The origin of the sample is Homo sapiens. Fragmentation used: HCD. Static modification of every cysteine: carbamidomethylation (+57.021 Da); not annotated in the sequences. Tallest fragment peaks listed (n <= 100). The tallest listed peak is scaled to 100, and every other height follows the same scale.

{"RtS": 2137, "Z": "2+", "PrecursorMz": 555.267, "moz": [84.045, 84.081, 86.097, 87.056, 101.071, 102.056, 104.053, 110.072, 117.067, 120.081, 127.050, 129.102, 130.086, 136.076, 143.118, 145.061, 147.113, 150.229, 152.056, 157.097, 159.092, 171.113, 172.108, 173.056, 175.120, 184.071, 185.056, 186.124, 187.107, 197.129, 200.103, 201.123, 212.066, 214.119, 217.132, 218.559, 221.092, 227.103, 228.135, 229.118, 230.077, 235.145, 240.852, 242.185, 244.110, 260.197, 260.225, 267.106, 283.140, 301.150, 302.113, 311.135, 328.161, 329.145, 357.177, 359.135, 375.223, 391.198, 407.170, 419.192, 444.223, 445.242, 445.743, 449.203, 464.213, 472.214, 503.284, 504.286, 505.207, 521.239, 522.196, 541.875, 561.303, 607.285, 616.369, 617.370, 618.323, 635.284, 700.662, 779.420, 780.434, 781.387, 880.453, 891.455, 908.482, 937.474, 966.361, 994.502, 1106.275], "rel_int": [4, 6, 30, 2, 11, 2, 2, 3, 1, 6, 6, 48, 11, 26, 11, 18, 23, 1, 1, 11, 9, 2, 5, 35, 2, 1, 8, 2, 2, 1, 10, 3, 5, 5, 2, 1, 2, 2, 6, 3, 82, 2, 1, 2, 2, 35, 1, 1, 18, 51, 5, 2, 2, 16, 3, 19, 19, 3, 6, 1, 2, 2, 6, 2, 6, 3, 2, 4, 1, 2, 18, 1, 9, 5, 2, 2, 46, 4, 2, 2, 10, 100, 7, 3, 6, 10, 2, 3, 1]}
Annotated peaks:
mz,ion
147.113,y1
260.197,y2
375.223,y3
561.303,y4
618.323,y5
781.387,y6
391.198,y6^2
880.453,y7
937.474,y8
994.502,y9
173.056,b2
230.077,b3
329.145,b4
129.102,y1-H2O
130.086,y1-NH3
242.185,y2-H2O
301.150,y5-NH3^2
212.066,b3-H2O
311.135,b4-H2O
145.061,a2
157.097,int. GV
201.123,int. DL-CO
214.119,int. GGV
221.092,int. YG
229.118,int. DL
244.110,int. GW
302.113,int. WD
359.135,int. GWD
407.170,int. YGW
522.196,int. YGWD
84.081,imm(K-NH3)
86.097,imm(L/I)
136.076,imm(Y)
159.092,imm(W)
Assignment: N(+0.98)GGVYGWDLK (very strong)
Mods: deamidation on N1; Formula: C51H72N12O16; From protein: Dolichol-phosphate mannosyltransferase subunit 1 (DPM1, O60762); Organism: Homo sapiens; Measured neutral mass: 1108.519 Da